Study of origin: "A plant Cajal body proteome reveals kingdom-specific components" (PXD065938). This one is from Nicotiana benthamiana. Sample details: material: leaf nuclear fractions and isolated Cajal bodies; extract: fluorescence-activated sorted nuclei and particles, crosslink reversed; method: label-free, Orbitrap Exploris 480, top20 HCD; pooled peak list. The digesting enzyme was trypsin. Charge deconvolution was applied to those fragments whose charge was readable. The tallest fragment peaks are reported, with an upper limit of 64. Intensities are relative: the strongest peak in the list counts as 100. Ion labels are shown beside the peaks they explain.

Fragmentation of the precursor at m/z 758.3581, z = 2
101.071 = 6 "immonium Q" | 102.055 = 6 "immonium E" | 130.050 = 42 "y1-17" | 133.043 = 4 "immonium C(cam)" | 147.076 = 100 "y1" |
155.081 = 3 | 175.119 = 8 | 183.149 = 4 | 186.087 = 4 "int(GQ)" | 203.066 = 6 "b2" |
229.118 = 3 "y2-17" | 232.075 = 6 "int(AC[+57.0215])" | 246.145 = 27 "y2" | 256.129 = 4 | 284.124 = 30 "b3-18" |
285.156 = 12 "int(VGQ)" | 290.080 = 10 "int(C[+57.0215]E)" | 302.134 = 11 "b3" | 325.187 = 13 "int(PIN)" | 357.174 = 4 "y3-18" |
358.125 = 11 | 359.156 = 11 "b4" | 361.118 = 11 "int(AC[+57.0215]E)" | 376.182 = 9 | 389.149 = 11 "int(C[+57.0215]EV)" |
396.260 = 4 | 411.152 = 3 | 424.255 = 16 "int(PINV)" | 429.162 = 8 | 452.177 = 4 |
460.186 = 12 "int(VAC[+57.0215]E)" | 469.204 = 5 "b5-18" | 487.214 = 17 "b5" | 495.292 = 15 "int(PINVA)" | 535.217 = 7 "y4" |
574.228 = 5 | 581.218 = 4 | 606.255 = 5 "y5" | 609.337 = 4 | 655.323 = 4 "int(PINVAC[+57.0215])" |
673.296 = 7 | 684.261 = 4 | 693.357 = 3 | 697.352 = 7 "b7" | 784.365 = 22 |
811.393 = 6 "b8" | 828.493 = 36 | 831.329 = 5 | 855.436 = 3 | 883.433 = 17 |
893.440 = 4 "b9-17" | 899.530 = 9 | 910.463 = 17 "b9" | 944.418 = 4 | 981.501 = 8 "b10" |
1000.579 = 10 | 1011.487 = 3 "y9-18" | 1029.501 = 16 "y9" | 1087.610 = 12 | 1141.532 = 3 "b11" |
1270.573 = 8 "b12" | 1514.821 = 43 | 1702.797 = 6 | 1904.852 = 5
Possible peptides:
1) DSVGQPINVAC[+57.0215]EVQ [confident]
PTMs: carbamidomethylation on C11
Calculated mass: 1514.7035 Da
Mass error: -1.2 ppm
Matched intensity: 64%
Bond coverage: 11 of 13
Neutral mass: 1514.702 Da
Specificity: one end was not made by the enzyme